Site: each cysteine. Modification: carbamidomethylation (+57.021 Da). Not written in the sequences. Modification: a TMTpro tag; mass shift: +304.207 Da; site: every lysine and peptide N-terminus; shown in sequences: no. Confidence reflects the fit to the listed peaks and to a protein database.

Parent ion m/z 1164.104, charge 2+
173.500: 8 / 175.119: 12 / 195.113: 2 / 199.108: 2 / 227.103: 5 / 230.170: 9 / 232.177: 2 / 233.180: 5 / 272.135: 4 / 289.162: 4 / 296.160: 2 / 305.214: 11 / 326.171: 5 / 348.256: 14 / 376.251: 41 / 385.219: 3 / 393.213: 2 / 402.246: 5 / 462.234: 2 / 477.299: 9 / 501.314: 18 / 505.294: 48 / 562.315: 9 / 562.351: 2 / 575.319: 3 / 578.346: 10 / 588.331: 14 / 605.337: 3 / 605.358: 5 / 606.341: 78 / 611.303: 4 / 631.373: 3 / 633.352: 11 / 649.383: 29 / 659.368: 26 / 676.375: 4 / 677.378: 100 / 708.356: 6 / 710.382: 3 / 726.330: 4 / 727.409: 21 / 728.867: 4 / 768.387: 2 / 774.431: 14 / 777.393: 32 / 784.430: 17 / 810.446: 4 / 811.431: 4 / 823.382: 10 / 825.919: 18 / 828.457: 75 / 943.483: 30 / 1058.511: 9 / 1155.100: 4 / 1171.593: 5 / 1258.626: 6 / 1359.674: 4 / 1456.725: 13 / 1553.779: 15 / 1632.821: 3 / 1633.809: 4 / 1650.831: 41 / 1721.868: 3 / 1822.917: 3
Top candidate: AETAPPPTSIDDTPEVLNR, confident
Modified residues: only the fixed ones
Molecular formula: C94[13C]7H164N24[15N]2O36
Theoretical neutral mass: 2326.1977 Da
Cleavages seen: 17 of 18
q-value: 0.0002
Measured neutral mass: 2326.193 Da
Peaks accounted for: b4 = 677.38, b3 = 606.34, y7 = 828.46, b2 = 505.29, b1 = 376.25, y15 = 1650.83, y14²⁺ = 777.39, y8 = 943.48, a4 = 649.38, b4-H2O = 659.37, y6 = 727.41, y15²⁺ = 825.92, y4 = 501.31, y14 = 1553.78, b3-H2O = 588.33, b5 = 774.43, a1 = 348.26, y13 = 1456.73, y1 = 175.12, intact tag = 305.21, a3 = 578.35, a2 = 477.30, y9 = 1058.51, y11 = 1258.63, y10 = 1171.59, int PEV = 326.17, y3 = 402.25, int PE = 227.10, int PPTSID = 611.30, y15-NH3 = 1633.81, y2 = 289.16, y13²⁺ = 728.87, y7-NH3 = 811.43, y2-NH3 = 272.14, y7-H2O = 810.45, precursor-H2O²⁺ = 1155.10, y12 = 1359.67, y15-H2O = 1632.82, y16 = 1721.87, y17 = 1822.92, y6-NH3 = 710.38, y3-NH3 = 385.22, int PT = 199.11, y14-H2O²⁺ = 768.39, int PPPT = 393.21, int PP = 195.11, int PPT = 296.16

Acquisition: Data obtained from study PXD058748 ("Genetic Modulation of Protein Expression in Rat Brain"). Species sampled: Rattus norvegicus. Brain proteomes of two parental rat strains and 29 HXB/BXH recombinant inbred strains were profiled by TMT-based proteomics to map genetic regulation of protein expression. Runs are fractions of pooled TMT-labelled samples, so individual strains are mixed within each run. Sample details: material: whole brain. For digestion, trypsin was used. The mass spectrometer used was Orbitrap Fusion, with HCD as the fragmentation method.